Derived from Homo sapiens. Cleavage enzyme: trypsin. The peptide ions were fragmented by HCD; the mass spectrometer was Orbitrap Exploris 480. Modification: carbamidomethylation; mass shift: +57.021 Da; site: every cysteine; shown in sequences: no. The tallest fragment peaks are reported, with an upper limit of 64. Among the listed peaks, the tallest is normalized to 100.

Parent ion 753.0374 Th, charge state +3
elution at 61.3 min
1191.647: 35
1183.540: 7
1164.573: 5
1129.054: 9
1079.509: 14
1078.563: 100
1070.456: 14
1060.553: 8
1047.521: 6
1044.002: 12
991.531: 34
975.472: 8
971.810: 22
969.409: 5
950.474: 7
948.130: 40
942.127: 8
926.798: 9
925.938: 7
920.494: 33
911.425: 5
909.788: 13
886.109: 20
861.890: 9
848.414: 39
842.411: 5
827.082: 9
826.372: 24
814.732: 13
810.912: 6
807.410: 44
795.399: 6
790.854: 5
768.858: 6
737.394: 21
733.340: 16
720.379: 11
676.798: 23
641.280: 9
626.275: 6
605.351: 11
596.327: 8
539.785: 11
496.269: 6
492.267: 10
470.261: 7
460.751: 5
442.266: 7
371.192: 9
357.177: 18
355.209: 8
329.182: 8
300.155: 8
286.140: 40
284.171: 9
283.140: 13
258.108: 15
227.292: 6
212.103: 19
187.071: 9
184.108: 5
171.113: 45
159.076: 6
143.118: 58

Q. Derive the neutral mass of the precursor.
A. First m/z − 1.00728, then × 3: 2256.090 Da.

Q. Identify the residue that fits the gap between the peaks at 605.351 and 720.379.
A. The match is aspartate (D): gap 115.028, residue mass 115.027.

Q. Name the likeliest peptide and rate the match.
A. VAHVDDM(+15.99)PNALSALSDLHAHK, firm

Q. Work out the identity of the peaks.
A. 284.171 is y2+ +HK; 355.209 is y3+ +A; 492.267 is y4+ +H; 605.351 is y5+ +L; 720.379 is y6+ +D; 807.410 is y7+ +S; 920.494 is y8+ +L; 460.751 is y8++; 991.531 is y9+ +A; 496.269 is y9++; 1078.563 is y10+ +S; 539.785 is y10++; 1191.647 is y11+ +L; 596.327 is y11++; 737.394 is y14++ +PNA; 810.912 is y15++ +M(+15.99); 925.938 is y17++ +DD; 975.472 is y18++ +V; 1044.002 is y19++ +H; 171.113 is b2+ +VA; 1060.553 is y10-H2O+; 143.118 is a2+; 1129.054 is parent++; 159.076 is int. SA; 184.108 is int. PN-CO; 212.103 is int. PN; 283.140 is int. PNA

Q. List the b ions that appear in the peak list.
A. b2.

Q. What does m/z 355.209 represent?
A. The ion y3+ gives the peak at m/z 355.209; it corresponds to the last 3 residues (AHK), charge 1+.